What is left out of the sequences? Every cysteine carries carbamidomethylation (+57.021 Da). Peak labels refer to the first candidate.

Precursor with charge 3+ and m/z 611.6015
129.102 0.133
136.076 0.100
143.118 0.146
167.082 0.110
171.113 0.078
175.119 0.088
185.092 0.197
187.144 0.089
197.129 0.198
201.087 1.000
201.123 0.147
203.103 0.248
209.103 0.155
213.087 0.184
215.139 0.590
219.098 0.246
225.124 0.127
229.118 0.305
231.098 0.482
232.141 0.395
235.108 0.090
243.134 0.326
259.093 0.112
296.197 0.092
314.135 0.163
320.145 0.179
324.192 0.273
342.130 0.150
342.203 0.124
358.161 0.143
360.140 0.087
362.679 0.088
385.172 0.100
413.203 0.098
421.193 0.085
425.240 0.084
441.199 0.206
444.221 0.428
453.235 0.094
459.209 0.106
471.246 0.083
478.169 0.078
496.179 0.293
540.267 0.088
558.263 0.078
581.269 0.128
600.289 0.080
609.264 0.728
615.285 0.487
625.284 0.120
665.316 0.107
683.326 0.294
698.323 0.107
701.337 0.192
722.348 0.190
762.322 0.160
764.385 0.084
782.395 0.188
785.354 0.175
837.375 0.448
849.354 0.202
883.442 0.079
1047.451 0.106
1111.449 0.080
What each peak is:
m/z 609.264: b6
m/z 615.285: y6
m/z 837.375: b8
m/z 444.221: y4
m/z 232.141: y2
m/z 496.179: b5
m/z 849.354: y8
m/z 722.348: b7
m/z 785.354: y8-CH4SO
m/z 762.322: y7
m/z 209.103: b2
m/z 581.269: a6
m/z 698.323: y7-CH4SO
m/z 1047.451: y10-CH4SO
m/z 175.119: y1
m/z 1111.449: y10
m/z 558.263: y5
m/z 478.169: b5-H2O
Leading candidate: HAGDDIIDFSM[Oxidation]GNPDGR
Match probability: 99%
Mods: oxidation on M11 | Precursor error: +1.7 ppm | Share of listed intensity explained: 34% | Source protein: Aspartate aminotransferase (SMUL_0229, A0AA86AIW2) | Position in protein: 30-46 | Measured neutral mass: 1831.783 Da | Stretches of unproven order: H1-A2, G3-D5, P14-D15
Likely co-fragmented peptide: EIVEETVTTEA [z=2] - y2 219.098, b2 243.134, y3 320.145, b3 342.203, y4 421.193, b4 471.246, b5 600.289, b6 701.337

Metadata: Organisms in this study: Sulfurospirillum multivorans and Sulfurospirillum cavolei NBRC 109482. Sample conditions: material: cells; extract: crude extract, short SDS gel cleanup. Digestion protease: trypsin. Recorded with HCD fragmentation (instrument: Orbitrap Fusion).